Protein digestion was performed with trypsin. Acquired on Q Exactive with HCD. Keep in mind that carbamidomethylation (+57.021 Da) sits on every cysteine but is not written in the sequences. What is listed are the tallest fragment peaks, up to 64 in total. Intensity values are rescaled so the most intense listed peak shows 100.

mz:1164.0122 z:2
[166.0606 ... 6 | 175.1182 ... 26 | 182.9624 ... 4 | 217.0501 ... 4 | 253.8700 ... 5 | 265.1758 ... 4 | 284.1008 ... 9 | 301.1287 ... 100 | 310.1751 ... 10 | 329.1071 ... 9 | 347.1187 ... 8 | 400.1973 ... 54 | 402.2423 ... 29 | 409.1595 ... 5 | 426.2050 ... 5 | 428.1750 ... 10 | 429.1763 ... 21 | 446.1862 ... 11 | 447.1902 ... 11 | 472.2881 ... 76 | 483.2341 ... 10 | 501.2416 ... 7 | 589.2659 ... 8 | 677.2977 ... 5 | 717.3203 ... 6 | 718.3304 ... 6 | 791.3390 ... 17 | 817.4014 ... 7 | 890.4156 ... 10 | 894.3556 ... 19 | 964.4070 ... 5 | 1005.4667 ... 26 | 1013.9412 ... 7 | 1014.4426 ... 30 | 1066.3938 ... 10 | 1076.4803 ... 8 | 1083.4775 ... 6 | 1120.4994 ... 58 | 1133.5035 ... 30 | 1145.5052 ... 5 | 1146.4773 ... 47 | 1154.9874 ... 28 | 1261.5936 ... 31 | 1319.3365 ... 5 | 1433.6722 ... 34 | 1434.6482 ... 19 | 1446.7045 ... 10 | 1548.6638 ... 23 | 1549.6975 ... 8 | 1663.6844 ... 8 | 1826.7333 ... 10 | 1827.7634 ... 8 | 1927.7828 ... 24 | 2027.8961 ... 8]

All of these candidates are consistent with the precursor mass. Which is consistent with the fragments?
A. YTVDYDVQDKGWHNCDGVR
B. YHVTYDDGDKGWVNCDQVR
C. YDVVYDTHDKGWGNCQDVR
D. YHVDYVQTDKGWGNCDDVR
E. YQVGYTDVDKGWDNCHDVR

The answer is B.

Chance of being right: 0.99
Fragment assignments:
175.1182: y1
301.1287: b2
400.1973: b3
402.2423: y3
483.2341: b4-H2O
501.2416: b4
677.2977: y5
717.3203: y12++
791.3390: y6
890.4156: y7
894.3556: b7
964.4070: y16++
1013.9412: y17++
1066.3938: b9
1076.4803: y8
1133.5035: y9
1154.9874: prec-H2O++
1261.5936: y10
1433.6722: y12
1548.6638: y13
1663.6844: y14
1826.7333: y15
1927.7828: y16